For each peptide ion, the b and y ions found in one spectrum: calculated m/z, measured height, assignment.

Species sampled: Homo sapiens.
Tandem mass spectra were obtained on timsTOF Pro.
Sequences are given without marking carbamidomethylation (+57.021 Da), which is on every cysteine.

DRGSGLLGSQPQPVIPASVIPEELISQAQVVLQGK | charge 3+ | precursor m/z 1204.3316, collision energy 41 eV
332.193/51.8 y3
445.277/100.0 y4
544.345/63.3 y5
643.414/36.7 y6
699.378/42.5 b7
753.407/54.7 b15^2+
771.472/48.2 y7
819.957/18.7 y15^2+
842.509/55.4 y8
876.499/67.6 y16^2+
880.968/74.8 b18^2+
930.502/63.3 b19^2+
970.568/41.0 y9
971.490/56.8 b10
987.044/30.9 b20^2+
1053.594/25.2 y20^2+
1057.600/18.0 y10
1110.136/37.4 y21^2+
1196.602/34.5 b12
1208.197/7.9 y23^2+
1320.752/36.7 y25^2+
1321.213/64.0 b26^2+
1505.807/26.6 b15
1534.325/41.7 b30^2+
1638.906/29.5 y15
1704.430/33.8 b33^2+

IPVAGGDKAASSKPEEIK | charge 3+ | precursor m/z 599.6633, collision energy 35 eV
530.288/63.2 y10^2+
591.828/100.0 b13^2+
615.335/40.6 y5
680.359/35.7 y13^2+
738.414/35.2 b8
743.430/37.9 y6
744.389/53.3 y15^2+
769.396/41.2 b16^2+
793.923/38.5 y16^2+
830.462/29.1 y7
917.494/4.9 y8
988.531/28.6 y9
1059.568/31.3 y10
1416.733/31.3 y14

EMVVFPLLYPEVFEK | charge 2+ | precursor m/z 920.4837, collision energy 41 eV
261.090/93.6 b2
276.155/67.9 y2
360.159/89.9 b3
459.227/99.1 b4
522.292/83.5 y4
606.296/49.5 b5
748.388/79.8 y6
816.432/84.4 b7
911.451/64.2 y7
929.516/43.1 b8
1024.535/100.0 y8
1092.580/89.0 b9
1137.619/86.2 y9
1234.672/56.0 y10
1381.740/9.2 y11

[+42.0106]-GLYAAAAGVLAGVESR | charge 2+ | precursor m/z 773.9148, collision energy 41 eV
213.123/18.5 b2
262.151/15.5 y2
376.187/61.4 b3
391.194/30.5 y3
447.224/100.0 b4
490.262/6.8 y4
518.261/46.6 b5
547.283/64.5 y5
589.298/31.8 b6
618.321/49.0 y6
660.335/19.4 b7
717.357/20.5 b8
731.405/32.2 y7
816.425/15.7 b9
830.473/28.9 y8
887.495/70.7 y9
929.509/16.3 b10
958.532/24.3 y10
1029.569/46.6 y11
1100.606/26.7 y12
1171.643/13.2 y13

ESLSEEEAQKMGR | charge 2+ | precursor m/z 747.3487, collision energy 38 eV
363.181/63.1 y3
417.198/60.2 b4
491.276/100.0 y4
619.334/64.6 y5
690.372/32.3 y6
819.414/54.2 y7
948.457/51.1 y8
1077.499/17.3 y9
1164.531/36.8 y10

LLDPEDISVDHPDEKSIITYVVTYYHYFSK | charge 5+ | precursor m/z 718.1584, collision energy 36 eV
381.213/54.0 y3
544.277/22.3 y4
554.759/55.4 y8^2+
604.293/54.0 y9^2+
653.827/69.8 y10^2+
681.336/56.8 y5
842.424/82.0 y13^2+
844.399/51.8 y6
852.410/24.5 b15^2+
895.926/77.7 b16^2+
1007.462/31.7 y7
1108.510/39.6 y8
1207.578/100.0 y9
1303.134/6.5 y21^2+

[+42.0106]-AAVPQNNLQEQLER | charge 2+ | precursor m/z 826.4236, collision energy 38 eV
417.246/100.0 y3
674.347/87.6 y5
737.358/75.2 b7
802.405/52.6 y6
915.489/51.6 y7
1029.532/91.7 y8
1107.543/50.5 b10
1143.575/84.5 y9
1368.687/36.1 y11

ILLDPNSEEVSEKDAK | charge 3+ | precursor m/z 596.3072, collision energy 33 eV
218.150/80.3 y2
455.286/22.2 b4
461.272/35.9 y4
618.291/54.5 y11^2+
666.382/28.3 b6
666.818/100.0 y12^2+
677.346/38.4 y6
724.331/63.6 y13^2+
776.415/34.8 y7
780.873/30.8 y14^2+
837.415/24.7 y15^2+
905.457/21.7 y8
1011.499/30.8 b9
1034.500/17.2 y9
1121.532/32.8 y10
1235.575/24.7 y11
1332.628/23.7 y12
1569.764/4.5 b14

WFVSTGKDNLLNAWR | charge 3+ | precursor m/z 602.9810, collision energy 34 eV
334.155/33.7 b2
361.198/37.3 y2
432.235/28.6 y3
433.223/39.3 b3
501.262/38.8 y8^2+
546.278/46.4 y4
565.309/34.2 y9^2+
593.820/39.8 y10^2+
644.344/65.3 y11^2+
659.362/83.7 y5
687.860/76.0 y12^2+
688.354/35.2 b12^2+
737.394/55.6 y13^2+
772.446/28.1 y6
810.928/100.0 y14^2+
886.489/53.1 y7
1001.516/24.5 y8
1035.489/4.6 b9
1186.633/26.5 y10
1287.680/38.3 y11
1374.712/28.6 y12

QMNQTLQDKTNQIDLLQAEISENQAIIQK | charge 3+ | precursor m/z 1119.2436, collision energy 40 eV
388.255/66.3 y3
501.340/78.7 y4
700.435/61.8 y6
736.391/38.2 y13^2+
814.478/71.9 y7
886.436/30.3 b15^2+
943.521/48.3 y8
1030.553/84.3 y9
1107.047/69.7 b19^2+
1143.637/42.7 y10
1163.589/100.0 b20^2+
1343.717/38.2 y12
1484.738/62.9 b26^2+

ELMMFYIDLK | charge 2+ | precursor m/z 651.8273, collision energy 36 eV
243.134/65.7 b2
260.197/50.0 y2
374.174/28.4 b3
375.224/33.3 y3
488.308/36.3 y4
651.371/100.0 y5
798.440/37.7 y6
929.480/55.4 y7
1060.521/21.6 y8